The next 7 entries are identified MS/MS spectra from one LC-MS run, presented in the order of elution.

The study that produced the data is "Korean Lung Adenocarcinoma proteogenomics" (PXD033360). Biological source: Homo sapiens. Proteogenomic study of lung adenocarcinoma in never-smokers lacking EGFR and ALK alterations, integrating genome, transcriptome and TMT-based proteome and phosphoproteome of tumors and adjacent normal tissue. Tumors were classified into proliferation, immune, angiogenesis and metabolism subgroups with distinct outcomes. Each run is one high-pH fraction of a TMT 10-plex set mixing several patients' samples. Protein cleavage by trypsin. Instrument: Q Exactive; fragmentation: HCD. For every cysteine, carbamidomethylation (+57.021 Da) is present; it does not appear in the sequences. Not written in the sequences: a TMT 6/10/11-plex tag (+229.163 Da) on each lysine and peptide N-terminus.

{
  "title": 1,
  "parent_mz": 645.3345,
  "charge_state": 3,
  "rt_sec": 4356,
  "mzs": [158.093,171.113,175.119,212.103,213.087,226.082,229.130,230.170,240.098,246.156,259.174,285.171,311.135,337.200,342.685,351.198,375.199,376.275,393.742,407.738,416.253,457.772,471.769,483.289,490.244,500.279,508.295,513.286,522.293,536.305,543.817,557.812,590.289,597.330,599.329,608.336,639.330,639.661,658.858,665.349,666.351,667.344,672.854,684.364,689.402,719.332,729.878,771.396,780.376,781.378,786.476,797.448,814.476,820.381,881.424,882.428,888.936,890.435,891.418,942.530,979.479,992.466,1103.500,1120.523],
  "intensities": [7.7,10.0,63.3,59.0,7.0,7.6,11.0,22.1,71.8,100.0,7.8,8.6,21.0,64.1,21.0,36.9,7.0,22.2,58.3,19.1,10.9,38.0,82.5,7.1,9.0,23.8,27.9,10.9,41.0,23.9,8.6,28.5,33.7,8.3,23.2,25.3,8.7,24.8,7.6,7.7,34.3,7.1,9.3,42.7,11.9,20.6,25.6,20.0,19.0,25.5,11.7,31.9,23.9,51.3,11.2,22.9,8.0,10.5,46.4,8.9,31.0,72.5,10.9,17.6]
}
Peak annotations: 158.093 (y1-NH3); 175.119 (y1); 229.130 (y2-NH3); 230.170 (cleaved tag); 246.156 (y2); 342.685 (b4-NH3^2+); 351.198 (b4^2+); 375.199 (y3); 407.738 (b5^2+); 471.769 (b6^2+); 483.289 (b2-NH3); 513.286 (b7-H2O^2+); 522.293 (b7^2+); 557.812 (b8^2+); 590.289 (y5); 597.330 (b3-NH3); 599.329 (b9-H2O^2+); 608.336 (b9^2+); 639.330 (parent-H2O^3+); 639.661 (parent-NH3^3+); 672.854 (b10^2+); 684.364 (b4-NH3); 719.332 (y6); 729.878 (b11^2+); 771.396 (b12-H2O^2+); 786.476 (a5); 797.448 (b5-NH3); 814.476 (b5); 820.381 (y7); 891.418 (y8); 942.530 (b6); 992.466 (y9); 1103.500 (y10-NH3); 1120.523 (y10)
Possible peptides:
- RNNSLQTATENTQ(+0.98)AR | high
Chemical formula: C74[13C]4H133N26[15N]O30

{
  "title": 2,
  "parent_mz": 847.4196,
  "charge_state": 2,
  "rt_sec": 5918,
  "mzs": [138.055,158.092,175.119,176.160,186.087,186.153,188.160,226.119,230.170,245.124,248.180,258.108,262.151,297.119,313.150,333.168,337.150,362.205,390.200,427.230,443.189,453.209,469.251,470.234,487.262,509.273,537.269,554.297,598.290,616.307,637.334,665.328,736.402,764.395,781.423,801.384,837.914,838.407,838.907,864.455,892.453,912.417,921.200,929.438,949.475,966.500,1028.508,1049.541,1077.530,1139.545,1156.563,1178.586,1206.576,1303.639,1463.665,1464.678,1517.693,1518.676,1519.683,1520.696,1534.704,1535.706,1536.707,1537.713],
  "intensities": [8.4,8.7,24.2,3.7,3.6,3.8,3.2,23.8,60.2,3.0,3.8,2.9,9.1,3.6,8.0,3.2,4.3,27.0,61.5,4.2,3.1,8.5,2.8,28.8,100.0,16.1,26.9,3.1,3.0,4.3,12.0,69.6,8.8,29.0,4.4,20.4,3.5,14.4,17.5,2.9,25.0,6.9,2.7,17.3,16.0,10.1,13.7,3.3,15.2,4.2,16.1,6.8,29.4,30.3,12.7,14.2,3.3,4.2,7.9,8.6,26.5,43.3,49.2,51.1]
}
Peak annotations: 158.092 (y1-NH3); 175.119 (y1); 186.087 (int QG); 226.119 (int PQ); 230.170 (cleaved tag); 245.124 (y2-NH3); 258.108 (int QE); 262.151 (y2); 313.150 (int PQS); 362.205 (a1); 390.200 (b1); 443.189 (int QGQE); 469.251 (y4-H2O); 470.234 (y4-NH3); 487.262 (y4); 509.273 (a2); 537.269 (b2); 598.290 (y5-H2O); 616.307 (y5); 637.334 (a3); 665.328 (b3); 736.402 (a4); 764.395 (b4); 801.384 (y7); 837.914 (parent-H2O^2+); 838.407 (parent-NH3^2+); 838.907 (parent-NH3^2+ M+1); 864.455 (a5); 892.453 (b5); 912.417 (y8-NH3); 929.438 (y8); 949.475 (b6); 1028.508 (y9); 1049.541 (a7); 1077.530 (b7); 1139.545 (y10-NH3); 1156.563 (y10); 1178.586 (a8); 1206.576 (b8); 1303.639 (b9)
Possible peptides:
- CFQVQGQEPQSR picked at isotope +1 | high
Chemical formula: C68[13C]4H114N21[15N]O23S

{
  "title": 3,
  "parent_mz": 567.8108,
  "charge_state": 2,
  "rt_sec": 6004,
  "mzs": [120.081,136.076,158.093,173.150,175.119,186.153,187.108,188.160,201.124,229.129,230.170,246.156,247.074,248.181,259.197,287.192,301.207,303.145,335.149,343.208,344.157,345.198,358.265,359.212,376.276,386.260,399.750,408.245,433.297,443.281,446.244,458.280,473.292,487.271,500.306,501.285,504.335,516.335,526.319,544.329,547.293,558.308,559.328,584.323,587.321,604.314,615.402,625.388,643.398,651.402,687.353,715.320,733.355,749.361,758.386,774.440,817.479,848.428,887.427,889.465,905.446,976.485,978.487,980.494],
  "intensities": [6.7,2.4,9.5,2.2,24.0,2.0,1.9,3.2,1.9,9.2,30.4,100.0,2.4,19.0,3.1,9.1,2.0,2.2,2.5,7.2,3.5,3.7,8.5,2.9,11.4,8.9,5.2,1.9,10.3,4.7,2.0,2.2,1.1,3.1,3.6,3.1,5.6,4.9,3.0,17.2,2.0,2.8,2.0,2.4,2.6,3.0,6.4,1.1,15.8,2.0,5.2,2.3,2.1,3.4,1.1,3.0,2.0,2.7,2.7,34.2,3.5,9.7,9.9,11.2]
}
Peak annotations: 158.093 (y1-NH3); 175.119 (y1); 201.124 (int TV); 229.129 (y2-NH3); 230.170 (cleaved tag); 246.156 (y2); 247.074 (int MD); 259.197 (a1); 287.192 (b1); 344.157 (y3-NH3); 358.265 (a2); 386.260 (b2); 443.281 (b3); 516.335 (a4); 526.319 (b4-H2O); 544.329 (b4); 615.402 (a5); 625.388 (b5-H2O); 643.398 (b5); 749.361 (y7); 774.440 (b6); 848.428 (y8); 889.465 (b7)
Possible peptides:
- GVGTVMDAR | high
Chemical formula: C44[13C]4H84N13[15N]O15S

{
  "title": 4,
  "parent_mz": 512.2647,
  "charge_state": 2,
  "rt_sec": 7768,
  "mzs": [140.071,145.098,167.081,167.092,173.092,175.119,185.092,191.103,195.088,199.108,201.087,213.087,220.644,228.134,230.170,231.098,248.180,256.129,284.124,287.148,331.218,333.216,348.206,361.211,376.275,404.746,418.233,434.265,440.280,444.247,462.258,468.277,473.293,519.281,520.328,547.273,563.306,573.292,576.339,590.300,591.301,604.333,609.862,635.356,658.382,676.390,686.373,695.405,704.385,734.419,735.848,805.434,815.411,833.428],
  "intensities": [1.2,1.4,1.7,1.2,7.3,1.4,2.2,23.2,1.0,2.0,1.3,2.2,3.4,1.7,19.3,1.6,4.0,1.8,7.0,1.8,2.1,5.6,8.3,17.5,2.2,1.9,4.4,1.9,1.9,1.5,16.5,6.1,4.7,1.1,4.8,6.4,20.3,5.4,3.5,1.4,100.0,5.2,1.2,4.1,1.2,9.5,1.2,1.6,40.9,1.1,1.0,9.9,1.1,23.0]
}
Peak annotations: 173.092 (y2-H2O); 191.103 (y2); 213.087 (int TE-H2O); 230.170 (cleaved tag); 231.098 (int TE); 333.216 (a1); 361.211 (b1); 434.265 (a2); 444.247 (b2-H2O); 462.258 (b2); 563.306 (a3); 573.292 (b3-H2O); 591.301 (b3); 676.390 (a4); 686.373 (b4-H2O); 704.385 (b4); 805.434 (a5); 815.411 (b5-H2O); 833.428 (b5)
Possible peptides:
- MTELETA | fairly high
Chemical formula: C40[13C]4H75N8[15N]O16S

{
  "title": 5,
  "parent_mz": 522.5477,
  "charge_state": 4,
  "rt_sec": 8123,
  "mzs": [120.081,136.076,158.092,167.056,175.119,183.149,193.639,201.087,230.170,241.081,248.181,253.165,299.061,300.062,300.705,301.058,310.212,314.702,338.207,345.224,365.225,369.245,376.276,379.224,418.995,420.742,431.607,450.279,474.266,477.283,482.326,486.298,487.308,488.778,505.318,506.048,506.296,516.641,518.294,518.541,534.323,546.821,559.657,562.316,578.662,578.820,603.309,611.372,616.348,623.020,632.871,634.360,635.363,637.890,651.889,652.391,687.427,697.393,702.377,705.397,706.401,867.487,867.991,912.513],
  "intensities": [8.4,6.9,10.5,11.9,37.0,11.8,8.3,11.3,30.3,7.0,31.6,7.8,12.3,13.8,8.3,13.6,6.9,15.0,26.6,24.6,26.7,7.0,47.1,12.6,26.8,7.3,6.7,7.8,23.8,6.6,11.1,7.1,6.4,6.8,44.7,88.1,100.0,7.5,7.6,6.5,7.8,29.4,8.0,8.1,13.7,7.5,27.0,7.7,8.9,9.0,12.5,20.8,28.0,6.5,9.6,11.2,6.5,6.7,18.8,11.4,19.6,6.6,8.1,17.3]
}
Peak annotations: 158.092 (y1-NH3); 175.119 (y1); 193.639 (b1^2+); 230.170 (cleaved tag); 310.212 (int PLV); 314.702 (b3^2+); 345.224 (y3); 379.224 (b4^2+); 474.266 (y4); 482.326 (b2-NH3); 506.048 (parent-CH4SO^4+); 506.296 (parent-CH4SO^4+ M+1); 578.820 (b7-NH3^2+); 603.309 (y5); 611.372 (b3-NH3); 702.377 (y6); 912.513 (y8)
Possible peptides:
- RLEEM(+15.99)LRPLVEEGLR picked at isotope +2 | high
Chemical formula: C87[13C]4H158N25[15N]O27S

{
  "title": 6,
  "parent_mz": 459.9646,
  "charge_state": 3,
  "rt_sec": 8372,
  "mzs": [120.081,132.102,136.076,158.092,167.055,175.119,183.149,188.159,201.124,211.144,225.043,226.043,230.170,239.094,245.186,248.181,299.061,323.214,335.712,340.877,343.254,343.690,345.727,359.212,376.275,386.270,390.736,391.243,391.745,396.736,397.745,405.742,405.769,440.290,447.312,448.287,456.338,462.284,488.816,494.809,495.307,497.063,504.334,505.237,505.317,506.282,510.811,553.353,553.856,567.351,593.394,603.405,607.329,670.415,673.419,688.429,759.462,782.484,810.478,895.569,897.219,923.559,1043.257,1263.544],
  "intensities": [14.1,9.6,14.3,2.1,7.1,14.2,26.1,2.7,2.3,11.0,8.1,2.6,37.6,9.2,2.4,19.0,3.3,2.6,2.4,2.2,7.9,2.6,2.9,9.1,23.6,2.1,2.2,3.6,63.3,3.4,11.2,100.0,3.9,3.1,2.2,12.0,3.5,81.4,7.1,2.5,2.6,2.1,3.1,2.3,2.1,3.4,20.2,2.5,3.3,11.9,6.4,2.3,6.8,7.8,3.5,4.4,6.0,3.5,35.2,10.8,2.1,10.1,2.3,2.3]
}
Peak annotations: 132.102 (y1); 183.149 (int IP-CO); 201.124 (int IS); 211.144 (int IP); 230.170 (cleaved tag); 245.186 (y2); 386.270 (b1); 396.736 (b5-H2O^2+); 405.742 (b5^2+); 462.284 (b6^2+); 510.811 (b7^2+); 567.351 (b8^2+); 673.419 (b4); 782.484 (a5); 810.478 (b5); 895.569 (a6); 923.559 (b6)
Possible peptides:
- RISSHIPLII | high
Chemical formula: C61[13C]4H113N16[15N]O15

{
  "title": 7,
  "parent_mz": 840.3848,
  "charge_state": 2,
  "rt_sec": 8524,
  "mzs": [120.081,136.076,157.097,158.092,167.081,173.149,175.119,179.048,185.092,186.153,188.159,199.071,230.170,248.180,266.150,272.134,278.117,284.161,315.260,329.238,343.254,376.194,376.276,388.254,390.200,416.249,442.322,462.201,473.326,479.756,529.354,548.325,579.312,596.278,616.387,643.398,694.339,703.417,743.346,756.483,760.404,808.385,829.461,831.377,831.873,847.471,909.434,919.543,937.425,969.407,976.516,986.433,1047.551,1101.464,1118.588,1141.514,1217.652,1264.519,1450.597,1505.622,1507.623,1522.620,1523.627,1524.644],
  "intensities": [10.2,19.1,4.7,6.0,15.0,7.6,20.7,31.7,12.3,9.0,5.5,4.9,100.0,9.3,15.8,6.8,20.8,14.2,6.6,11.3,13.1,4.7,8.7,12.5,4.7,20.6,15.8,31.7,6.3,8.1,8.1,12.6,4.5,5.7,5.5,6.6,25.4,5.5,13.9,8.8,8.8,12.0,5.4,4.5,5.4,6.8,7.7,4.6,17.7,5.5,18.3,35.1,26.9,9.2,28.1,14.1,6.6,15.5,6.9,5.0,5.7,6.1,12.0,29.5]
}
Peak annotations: 120.081 (F immonium); 136.076 (Y immonium); 158.092 (y1-NH3); 175.119 (y1); 230.170 (cleaved tag); 272.134 (y2-NH3); 376.194 (y3); 388.254 (a1); 416.249 (b1); 579.312 (b2); 596.278 (y5); 694.339 (b3); 743.346 (y6); 808.385 (b4); 831.377 (parent-H2O^2+); 831.873 (parent-NH3^2+); 909.434 (a5); 937.425 (b5); 969.407 (y8-NH3); 986.433 (y8); 1101.464 (y9); 1141.514 (b7); 1264.519 (y10)
Possible peptides:
- WYDNEFGYSNR | high
Chemical formula: C74[13C]4H103N18[15N]O23